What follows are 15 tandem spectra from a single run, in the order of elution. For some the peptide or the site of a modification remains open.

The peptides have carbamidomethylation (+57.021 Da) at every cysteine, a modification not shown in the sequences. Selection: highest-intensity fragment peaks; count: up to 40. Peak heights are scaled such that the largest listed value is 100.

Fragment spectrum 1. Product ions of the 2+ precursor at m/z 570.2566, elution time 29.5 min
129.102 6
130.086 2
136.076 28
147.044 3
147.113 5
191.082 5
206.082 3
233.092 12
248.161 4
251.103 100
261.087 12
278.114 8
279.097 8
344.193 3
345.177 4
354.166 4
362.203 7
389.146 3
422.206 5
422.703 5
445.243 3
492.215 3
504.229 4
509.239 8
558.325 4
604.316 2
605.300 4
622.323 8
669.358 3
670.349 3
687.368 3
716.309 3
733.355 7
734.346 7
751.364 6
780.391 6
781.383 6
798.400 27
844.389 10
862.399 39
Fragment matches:
147.113	y1
248.161	y2
362.203	y3
509.239	y4
622.323	y5
751.364	y6
261.087	b2
389.146	b3
129.102	y1-H2O
130.086	y1-NH3
344.193	y3-H2O
345.177	y3-NH3
445.243	y4-CH4SO
492.215	y4-NH3
558.325	y5-CH4SO
604.316	y5-H2O
605.300	y5-NH3
687.368	y6-CH4SO
733.355	y6-H2O
734.346	y6-NH3
862.399	y7-NH3
233.092	a2
136.076	Imm-Y
Proposed sequence: D[-18.0106]YQELM[+15.9949]NTK
Est. probability: 0.85
Alternatives: none of these (0.15)
From protein: Keratin, type II cytoskeletal 1 (KRT1, P04264) | Measured neutral mass: 1138.499 Da

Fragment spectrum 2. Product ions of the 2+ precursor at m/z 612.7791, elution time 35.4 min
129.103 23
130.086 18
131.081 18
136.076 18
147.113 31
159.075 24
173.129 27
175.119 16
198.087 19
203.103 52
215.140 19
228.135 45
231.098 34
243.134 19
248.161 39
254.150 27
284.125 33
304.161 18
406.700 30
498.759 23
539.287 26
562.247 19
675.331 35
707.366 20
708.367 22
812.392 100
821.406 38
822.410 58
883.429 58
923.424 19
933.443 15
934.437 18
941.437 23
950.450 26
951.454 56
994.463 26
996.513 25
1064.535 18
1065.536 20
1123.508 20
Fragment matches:
147.113	y1
248.161	y2
539.287	y4
812.392	y6
406.700	y6^2
923.424	y7
994.463	y8
1123.508	y9
231.098	b2
129.103	y1-H2O
130.086	y1-NH3
284.125	b3-H2O
203.103	a2
136.076	Imm-Y
Proposed sequence: TEAE[-18.0106]SWYQTK
Est. probability: 0.35
Alternatives: none of these (0.65)
Measured neutral mass: 1223.544 Da

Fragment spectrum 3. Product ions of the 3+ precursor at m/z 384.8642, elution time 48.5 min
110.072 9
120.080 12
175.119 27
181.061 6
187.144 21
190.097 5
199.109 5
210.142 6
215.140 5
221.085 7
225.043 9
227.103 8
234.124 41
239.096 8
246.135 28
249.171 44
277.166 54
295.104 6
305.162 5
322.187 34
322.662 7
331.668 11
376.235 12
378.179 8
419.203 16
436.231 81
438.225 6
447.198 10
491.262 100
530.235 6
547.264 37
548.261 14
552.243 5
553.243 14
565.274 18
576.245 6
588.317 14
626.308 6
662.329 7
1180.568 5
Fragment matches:
175.119	y1
322.187	y2
436.231	y3
565.274	y4
662.329	y5
331.668	y5^2
277.166	b2
376.235	b3
491.262	b4
246.135	b4^2
588.317	b5
305.162	y2-NH3
419.203	y3-NH3
547.264	y4-H2O
322.662	y5-H2O^2
249.171	a2
199.109	internal PE-CO
227.103	internal PE
110.072	Imm-H
120.080	Imm-F
Proposed sequence: [+26.0157]-LHVDPENFR
Est. probability: 0.85
Alternatives: none of these (0.15)
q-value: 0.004 | Measured neutral mass: 1151.571 Da

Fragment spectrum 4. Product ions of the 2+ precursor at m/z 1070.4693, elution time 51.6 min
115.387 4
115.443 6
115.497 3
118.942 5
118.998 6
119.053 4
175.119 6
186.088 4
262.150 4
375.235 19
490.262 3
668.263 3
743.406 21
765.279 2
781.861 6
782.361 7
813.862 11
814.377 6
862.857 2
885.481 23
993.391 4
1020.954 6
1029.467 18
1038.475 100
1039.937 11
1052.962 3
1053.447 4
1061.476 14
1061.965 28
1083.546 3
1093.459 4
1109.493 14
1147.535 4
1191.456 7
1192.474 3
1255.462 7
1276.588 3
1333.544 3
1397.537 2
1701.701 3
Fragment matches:
175.119	y1
262.150	y2
375.235	y3
490.262	y4
743.406	y7
885.481	y9
1147.535	y11
1276.588	y12
186.088	b2
765.279	b8
993.391	b10
1255.462	b12
1397.537	b14
1083.546	y11-CH4SO
862.857	y16-NH3^2
1191.456	b12-CH4SO
1701.701	b18-CH4SO
1038.475	parent-CH4SO^2
1061.476	parent-H2O^2
1061.965	parent-NH3^2
Proposed sequence: GQVGGDVNVEM[+15.9949]DAAPGVDLSR with a calcium ion in place of two protons (+37.947 Da); the site is not settled
Est. probability: 0.90
Alternatives: n/a
From protein: Keratin, type I cytoskeletal 14 (KRT14, P02533) | Measured neutral mass: 2138.924 Da

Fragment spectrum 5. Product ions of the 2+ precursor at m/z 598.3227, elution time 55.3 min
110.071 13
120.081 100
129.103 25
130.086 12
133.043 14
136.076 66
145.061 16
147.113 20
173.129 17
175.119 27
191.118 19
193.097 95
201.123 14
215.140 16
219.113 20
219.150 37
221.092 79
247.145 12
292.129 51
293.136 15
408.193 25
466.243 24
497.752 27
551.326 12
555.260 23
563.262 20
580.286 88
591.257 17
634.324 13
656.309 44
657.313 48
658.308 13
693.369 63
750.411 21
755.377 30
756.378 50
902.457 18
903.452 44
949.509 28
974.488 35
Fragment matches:
147.113	y1
634.324	y5
949.509	y8
247.145	b2
129.103	y1-H2O
130.086	y1-NH3
466.243	y8-H2O^2
219.150	a2
120.081	Imm-F
133.043	Imm-C(cam)
Proposed sequence: VFTTLVLCDK
Est. probability: 0.50
Alternatives: none of these (0.50)
Measured neutral mass: 1194.631 Da

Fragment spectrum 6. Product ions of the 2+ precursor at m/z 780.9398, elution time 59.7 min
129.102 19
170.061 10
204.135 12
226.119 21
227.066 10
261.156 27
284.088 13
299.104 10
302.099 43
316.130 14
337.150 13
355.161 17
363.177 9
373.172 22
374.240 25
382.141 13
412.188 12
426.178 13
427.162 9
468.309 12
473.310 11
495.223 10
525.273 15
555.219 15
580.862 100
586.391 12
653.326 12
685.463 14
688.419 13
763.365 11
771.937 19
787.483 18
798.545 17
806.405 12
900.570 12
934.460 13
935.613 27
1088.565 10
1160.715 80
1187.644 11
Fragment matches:
204.135	y2
261.156	y3
374.240	y4
473.310	y5
586.391	y6
685.463	y7
798.545	y8
935.613	y9
468.309	y9^2
1160.715	y11
580.862	y11^2
302.099	b3
1088.565	b10
1187.644	b11
129.102	y1-H2O
227.066	b2-H2O
284.088	b3-H2O
373.172	b7-H2O^2
771.937	parent-H2O^2
226.119	internal PQ
363.177	internal PQH
688.419	internal PQHLVL
Proposed sequence: EDGVPQHLVLVLGGK
Est. probability: 0.99
Alternatives: n/a
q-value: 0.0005 | From protein: Collagen alpha-3(VI) chain (COL6A3, P12111) | Measured neutral mass: 1559.865 Da

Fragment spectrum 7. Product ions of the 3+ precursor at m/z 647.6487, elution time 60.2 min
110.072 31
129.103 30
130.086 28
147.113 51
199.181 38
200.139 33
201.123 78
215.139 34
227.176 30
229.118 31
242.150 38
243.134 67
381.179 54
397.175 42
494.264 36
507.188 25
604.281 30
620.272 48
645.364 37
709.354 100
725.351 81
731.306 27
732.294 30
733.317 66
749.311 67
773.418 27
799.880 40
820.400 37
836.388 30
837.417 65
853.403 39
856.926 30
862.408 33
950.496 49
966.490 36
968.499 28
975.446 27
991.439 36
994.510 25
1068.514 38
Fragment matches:
147.113	y1
381.179	y3
494.264	y4
709.354	y6
837.417	y7
950.496	y8
507.188	b4
620.272	b5
749.311	b6
862.408	b7
991.439	b8
129.103	y1-H2O
130.086	y1-NH3
773.418	y7-CH4SO
731.306	b6-H2O
732.294	b6-NH3
201.123	internal LS
215.139	internal LE-CO
242.150	internal LQ
243.134	internal LE
Proposed sequence: TM[+31.9898]QNLEIELQSQLSM[+15.9949]K
Est. probability: 0.85
Alternatives: none of these (0.15)
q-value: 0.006 | From protein: Keratin, type I cytoskeletal 14 (KRT14, P02533) | Measured neutral mass: 1939.924 Da

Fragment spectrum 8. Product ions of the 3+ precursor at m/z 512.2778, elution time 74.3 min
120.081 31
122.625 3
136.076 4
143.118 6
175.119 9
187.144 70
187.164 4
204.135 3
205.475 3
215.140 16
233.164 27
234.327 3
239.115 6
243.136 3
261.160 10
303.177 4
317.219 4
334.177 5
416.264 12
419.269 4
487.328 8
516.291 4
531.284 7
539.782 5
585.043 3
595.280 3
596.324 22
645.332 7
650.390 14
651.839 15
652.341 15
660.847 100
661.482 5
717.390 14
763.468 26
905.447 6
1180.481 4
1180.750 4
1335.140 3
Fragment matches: no ion series assigned
Proposed sequence: unknown
Measured neutral mass: 1533.812 Da

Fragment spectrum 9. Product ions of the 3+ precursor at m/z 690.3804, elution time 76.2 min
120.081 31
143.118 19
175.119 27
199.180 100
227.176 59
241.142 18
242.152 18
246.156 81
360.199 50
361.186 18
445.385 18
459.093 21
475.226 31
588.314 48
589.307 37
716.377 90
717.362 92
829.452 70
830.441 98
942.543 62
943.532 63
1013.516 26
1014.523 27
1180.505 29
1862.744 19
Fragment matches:
175.119	y1
246.156	y2
360.199	y3
475.226	y4
588.314	y5
716.377	y6
829.452	y7
942.543	y8
227.176	b2
1014.523	b10
199.180	a2
242.152	internal LQ
Proposed sequence: ILTATVDN[+0.9840]ANILLQIDNAR
Est. probability: 0.45
Alternatives: ILTATVDNAN[+0.9840]ILLQIDNAR (0.40); ILTATVDNANILLQ[+0.9840]IDNAR (0.10)
Positional isomers that this scan does not fully resolve.
From protein: Keratin, type I cytoskeletal 17 (KRT17, Q04695) | Measured neutral mass: 2068.119 Da

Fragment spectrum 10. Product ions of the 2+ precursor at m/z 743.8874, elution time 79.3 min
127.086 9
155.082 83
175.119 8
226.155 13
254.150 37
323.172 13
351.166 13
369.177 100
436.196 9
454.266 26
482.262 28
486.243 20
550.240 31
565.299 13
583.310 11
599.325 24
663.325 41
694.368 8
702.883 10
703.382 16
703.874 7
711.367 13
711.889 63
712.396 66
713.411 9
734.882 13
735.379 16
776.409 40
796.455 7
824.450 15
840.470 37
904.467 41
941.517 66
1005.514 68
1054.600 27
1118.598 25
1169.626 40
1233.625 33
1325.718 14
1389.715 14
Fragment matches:
175.119	y1
436.196	y3
550.240	y4
663.325	y5
776.409	y6
904.467	y7
1005.514	y8
1118.598	y9
1233.625	y10
1389.715	y12
155.082	b2
254.150	b3
369.177	b4
482.262	b5
583.310	b6
711.367	b7
824.450	b8
486.243	y4-CH4SO
599.325	y5-CH4SO
840.470	y7-CH4SO
941.517	y8-CH4SO
1054.600	y9-CH4SO
1169.626	y10-CH4SO
1325.718	y12-CH4SO
351.166	b4-H2O
565.299	b6-H2O
127.086	a2
226.155	a3
454.266	a5
796.455	a8
711.889	parent-CH4SO^2
734.882	parent-H2O^2
735.379	parent-NH3^2
712.396	parent-CH4SO^2 13C
Proposed sequence: PGVDLTQLLNNM[+15.9949]R
Est. probability: 0.99
Alternatives: n/a
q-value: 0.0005 | From protein: Keratin, type I cytoskeletal 10 (KRT10, P13645) | Measured neutral mass: 1485.760 Da

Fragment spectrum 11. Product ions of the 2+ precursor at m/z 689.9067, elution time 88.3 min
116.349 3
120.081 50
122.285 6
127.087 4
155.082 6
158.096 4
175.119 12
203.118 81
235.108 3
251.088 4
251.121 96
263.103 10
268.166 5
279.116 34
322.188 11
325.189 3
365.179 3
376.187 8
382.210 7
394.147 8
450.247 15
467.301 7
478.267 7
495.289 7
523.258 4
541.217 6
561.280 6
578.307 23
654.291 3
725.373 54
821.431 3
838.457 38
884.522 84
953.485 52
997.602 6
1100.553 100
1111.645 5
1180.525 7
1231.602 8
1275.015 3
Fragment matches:
175.119	y1
884.522	y8
997.602	y9
1111.645	y10
155.082	b2
268.166	b3
382.210	b4
495.289	b5
365.179	b4-NH3
478.267	b5-NH3
127.087	a2
467.301	a5
Proposed sequence: GPLNIPLLADVTR
Est. probability: 0.80
Alternatives: none of these (0.20)
Measured neutral mass: 1377.799 Da

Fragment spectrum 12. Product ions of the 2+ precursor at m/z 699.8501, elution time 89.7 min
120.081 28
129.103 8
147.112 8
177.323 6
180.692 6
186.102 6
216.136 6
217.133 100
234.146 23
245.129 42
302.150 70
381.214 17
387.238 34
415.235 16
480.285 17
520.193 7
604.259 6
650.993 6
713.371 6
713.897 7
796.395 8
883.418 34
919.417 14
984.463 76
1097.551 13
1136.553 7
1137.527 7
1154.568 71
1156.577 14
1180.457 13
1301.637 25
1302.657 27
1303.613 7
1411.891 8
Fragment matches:
147.112	y1
234.146	y2
381.214	y3
480.285	y4
883.418	y8
984.463	y9
1097.551	y10
1154.568	y11
1301.637	y12
245.129	b2
302.150	b3
415.235	b4
919.417	b9
129.103	y1-H2O
216.136	y2-H2O
1136.553	y11-H2O
217.133	a2
387.238	a4
120.081	Imm-F
Proposed sequence: PFGITSNSDVFSK
Est. probability: 0.99
Alternatives: n/a
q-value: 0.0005 | From protein: Protein disulfide-isomerase (P4HB, P07237) | Measured neutral mass: 1397.686 Da

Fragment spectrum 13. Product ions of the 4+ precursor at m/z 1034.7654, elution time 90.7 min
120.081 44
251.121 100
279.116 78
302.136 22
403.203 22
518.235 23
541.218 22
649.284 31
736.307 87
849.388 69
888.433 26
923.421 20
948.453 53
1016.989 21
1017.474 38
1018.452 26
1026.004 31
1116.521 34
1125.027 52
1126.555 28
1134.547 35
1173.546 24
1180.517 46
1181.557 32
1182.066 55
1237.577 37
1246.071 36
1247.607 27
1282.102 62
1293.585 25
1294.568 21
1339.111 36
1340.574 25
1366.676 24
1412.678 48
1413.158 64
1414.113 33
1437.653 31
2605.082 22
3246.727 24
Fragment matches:
403.203	y3
518.235	y4
649.284	y5
736.307	y6
849.388	y7
948.453	y8
1134.547	y10
1366.676	b12
1126.555	b20-H2O^2
120.081	Imm-F
Proposed sequence: SLPEEINFIHSVFDAELSQLQTQVGDTSVVLSMDNNR selected as M+3
Est. probability: 0.60
Alternatives: none of these (0.40)
Measured neutral mass: 4135.032 Da (M+3 peak)

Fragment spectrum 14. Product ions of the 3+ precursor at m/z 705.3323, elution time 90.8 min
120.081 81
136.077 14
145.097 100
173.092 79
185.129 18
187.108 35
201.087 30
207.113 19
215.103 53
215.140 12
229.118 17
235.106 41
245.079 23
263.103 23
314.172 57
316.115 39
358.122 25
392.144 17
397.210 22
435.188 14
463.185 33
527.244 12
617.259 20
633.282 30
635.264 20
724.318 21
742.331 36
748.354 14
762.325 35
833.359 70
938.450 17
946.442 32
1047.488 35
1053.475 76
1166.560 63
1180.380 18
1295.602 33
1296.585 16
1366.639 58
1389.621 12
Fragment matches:
397.210	y3
742.331	y6
938.450	y8
1053.475	y9
527.244	y9^2
1166.560	y10
1295.602	y11
1366.639	y12
173.092	b2
435.188	b4
635.264	b6
748.354	b7
724.318	y6-H2O
617.259	b6-H2O
145.097	a2
185.129	internal AI
201.087	internal EA
229.118	internal LD
235.106	internal FD-CO
245.079	internal DE
263.103	internal FD
314.172	internal EAI
316.115	internal DEA
392.144	internal FDE
463.185	internal AFDE
120.081	Imm-F
136.077	Imm-Y
Proposed sequence: TAFDEAIAELDT[-18.0106]LSEESYK
Est. probability: 0.75
Alternatives: none of these (0.25)
Measured neutral mass: 2112.975 Da

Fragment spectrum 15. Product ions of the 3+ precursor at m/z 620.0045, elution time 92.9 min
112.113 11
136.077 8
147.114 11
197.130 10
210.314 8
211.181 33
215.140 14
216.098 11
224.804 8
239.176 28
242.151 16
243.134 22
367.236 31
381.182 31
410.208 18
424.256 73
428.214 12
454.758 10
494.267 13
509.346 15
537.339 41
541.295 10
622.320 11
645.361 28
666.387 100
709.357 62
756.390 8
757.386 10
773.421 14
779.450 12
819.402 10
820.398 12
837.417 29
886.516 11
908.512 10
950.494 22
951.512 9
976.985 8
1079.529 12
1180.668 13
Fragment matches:
147.114	y1
381.182	y3
494.267	y4
622.320	y5
709.357	y6
837.417	y7
950.494	y8
1079.529	y9
239.176	b2
367.236	b3
424.256	b4
537.339	b5
666.387	b6
908.512	b8
645.361	y6-CH4SO
773.421	y7-CH4SO
819.402	y7-H2O
820.398	y7-NH3
410.208	y7-H2O^2
211.181	a2
509.346	a5
215.140	internal LE-CO
216.098	internal QS
242.151	internal LQ
243.134	internal LE
428.214	internal QGLE
Proposed sequence: [+26.0157]-VLQGLEIELQSQLSM[+15.9949]K
Est. probability: 0.90
Alternatives: n/a
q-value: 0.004 | From protein: Keratin, type I cytoskeletal 16 (KRT16, P08779) | Measured neutral mass: 1856.992 Da

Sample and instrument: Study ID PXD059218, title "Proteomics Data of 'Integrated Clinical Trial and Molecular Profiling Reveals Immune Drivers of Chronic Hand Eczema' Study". Taxon: Homo sapiens. This study profiled chronic hand eczema patients and ran a placebo-controlled trial of dupilumab over 16 weeks. Shotgun proteomics was done on lesional skin biopsies at baseline and week 16, and on serum from patients and healthy donors. Sample conditions: material: skin. Protease used: trypsin. Fragment spectra were generated by HCD and measured on Orbitrap Exploris 480.